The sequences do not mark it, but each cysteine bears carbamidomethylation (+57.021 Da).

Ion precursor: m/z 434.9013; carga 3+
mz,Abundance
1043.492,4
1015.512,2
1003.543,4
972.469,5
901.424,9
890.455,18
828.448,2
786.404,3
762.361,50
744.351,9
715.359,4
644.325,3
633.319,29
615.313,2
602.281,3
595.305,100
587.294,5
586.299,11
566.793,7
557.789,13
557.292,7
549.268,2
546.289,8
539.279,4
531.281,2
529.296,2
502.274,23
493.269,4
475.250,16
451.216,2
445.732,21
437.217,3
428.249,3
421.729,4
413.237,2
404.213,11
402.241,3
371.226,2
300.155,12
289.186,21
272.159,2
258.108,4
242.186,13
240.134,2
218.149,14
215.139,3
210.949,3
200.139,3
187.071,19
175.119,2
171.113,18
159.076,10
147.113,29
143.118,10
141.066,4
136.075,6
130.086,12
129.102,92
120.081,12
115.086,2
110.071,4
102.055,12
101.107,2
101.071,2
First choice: LGELKESAADAAK (confidence 99%)
Modifications: none
Formula: C55H95N15O21
Monoisotopic mass: 1301.6827 Da
Precursor error: -0.5 ppm
Intensity explained: 86%
Neutral mass: 1301.682 Da
Annotation: [(147.113, "y_1 +K"), (218.149, "y_2 +A"), (289.186, "y_3 +A"), (404.213, "y_4 +D"), (475.250, "y_5 +A"), (546.289, "y_6 +A"), (633.319, "y_7 +S"), (762.361, "y_8 +E"), (890.455, "y_9 +K"), (445.732, "y_9++"), (1003.543, "y_10 +L"), (502.274, "y_10++"), (566.793, "y_11++ +E"), (595.305, "y_12++ +G"), (171.113, "b_2 +LG"), (300.155, "b_3 +E"), (413.237, "b_4 +L"), (828.448, "b_8"), (129.102, "y_1-H2O"), (130.086, "y_1-NH3"), (200.139, "y_2-H2O"), (615.313, "y_7-H2O"), (744.351, "y_8-H2O"), (437.217, "y_9-NH3++"), (493.269, "y_10-H2O++"), (557.789, "y_11-H2O++"), (586.299, "y_12-H2O++"), (143.118, "a_2"), (272.159, "a_3"), (141.066, "int(SA-H2O)"), (159.076, "int(SA)"), (187.071, "int(GE)"), (242.186, "int(LK)"), (258.108, "int(AAD)"), (371.226, "int(ELK)"), (428.249, "int(GELK)"), (101.107, "Imm-K"), (102.055, "Imm-E")]

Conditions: Conditions of this sample: material: tempeh; extract: SDS lysate, S-Trap tryptic peptides. Protease: trypsin. Acquired on Orbitrap Exploris 480 with HCD.